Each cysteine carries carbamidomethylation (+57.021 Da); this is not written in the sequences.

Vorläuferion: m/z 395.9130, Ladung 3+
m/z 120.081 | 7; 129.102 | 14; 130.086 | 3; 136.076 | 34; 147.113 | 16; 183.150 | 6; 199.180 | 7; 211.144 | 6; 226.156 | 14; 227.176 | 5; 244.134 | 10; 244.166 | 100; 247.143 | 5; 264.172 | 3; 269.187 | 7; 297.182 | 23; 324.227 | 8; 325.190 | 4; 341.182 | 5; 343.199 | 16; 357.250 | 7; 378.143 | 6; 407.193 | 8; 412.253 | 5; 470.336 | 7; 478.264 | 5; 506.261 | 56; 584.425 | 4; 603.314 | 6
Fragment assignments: 129.102 -> y1-H2O; 130.086 -> y1-NH3; 136.076 -> Y immonium; 147.113 -> y1; 183.150 -> int(PL-CO); 199.180 -> int(LL-CO); 211.144 -> int(PL); 226.156 -> y2-H2O; 227.176 -> int(LL); 244.166 -> y2; 324.227 -> int(PLL); 325.190 -> b3-H2O; 343.199 -> b3; 357.250 -> y3; 470.336 -> y4; 478.264 -> a4; 506.261 -> b4; 603.314 -> b5
Proposed peptide: KDVYPLLLPK, 99%
Share of listed intensity explained: 79%
Source protein: glutathione transferase (LOC113497263, A0A7E5VWQ0)
Location: 124-133
Organism: Trichoplusia ni
Specificity: one end was not made by the enzyme
Order not shown by the fragments: K1-V3

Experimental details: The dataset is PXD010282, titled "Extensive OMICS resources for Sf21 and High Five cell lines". The study's record names Spodoptera frugiperda and Trichoplusia ni. Experimental condition: strain: High Five; material: cells; extract: tryptic peptides, high pH reversed-phase prefractionated; method: MaxQuant Andromeda peak list, HCD FTMS. Protease: trypsin. These are deconvoluted peaks, so an ion of higher charge, the precursor included, can appear at its 1+ m/z.